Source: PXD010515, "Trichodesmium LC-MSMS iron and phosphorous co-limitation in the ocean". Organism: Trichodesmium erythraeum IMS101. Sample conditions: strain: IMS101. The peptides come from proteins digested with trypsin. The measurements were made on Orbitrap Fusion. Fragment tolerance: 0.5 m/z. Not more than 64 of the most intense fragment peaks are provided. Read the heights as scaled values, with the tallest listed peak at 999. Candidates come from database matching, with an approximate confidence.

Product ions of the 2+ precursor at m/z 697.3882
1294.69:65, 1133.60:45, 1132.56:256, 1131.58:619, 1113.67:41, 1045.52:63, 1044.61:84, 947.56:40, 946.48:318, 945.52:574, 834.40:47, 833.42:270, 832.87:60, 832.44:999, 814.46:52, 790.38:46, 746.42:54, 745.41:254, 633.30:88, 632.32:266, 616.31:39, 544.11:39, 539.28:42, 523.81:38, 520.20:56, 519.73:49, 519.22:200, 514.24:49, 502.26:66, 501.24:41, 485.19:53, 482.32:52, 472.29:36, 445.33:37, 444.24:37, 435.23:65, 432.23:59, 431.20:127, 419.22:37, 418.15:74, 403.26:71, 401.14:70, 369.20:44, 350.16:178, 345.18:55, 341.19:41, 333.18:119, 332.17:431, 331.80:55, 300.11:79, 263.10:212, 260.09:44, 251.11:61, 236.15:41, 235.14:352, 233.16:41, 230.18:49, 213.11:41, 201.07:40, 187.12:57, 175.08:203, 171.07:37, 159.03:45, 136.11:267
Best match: VYSVISLLTQDR
Confidence: secure
Modifications: none
Molecular formula: C62H104N16O20
Monoisotopic mass: 1392.7613 Da
Precursor mass error: +0.4 ppm
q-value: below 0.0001
From protein: Glycosyl transferase, group 1 (Tery_2168, Q113C3)
Precursor neutral mass: 1392.762 Da
Interpreted peaks:
175.08  y1
418.15  y3
519.22  y4
632.32  y5
745.41  y6
832.44  y7
945.52  y8
1044.61  y9
1131.58  y10
1294.69  y11
263.10  b2
350.16  b3
401.14  y3-NH3
501.24  y4-H2O
502.26  y4-NH3
814.46  y7-H2O
1113.67  y10-H2O
332.17  b3-H2O
431.20  b4-H2O
235.14  a2
136.11  imm(Y)
633.30  y5 13C
746.42  y6 13C
946.48  y8 13C
1045.52  y9 13C
1132.56  y10 13C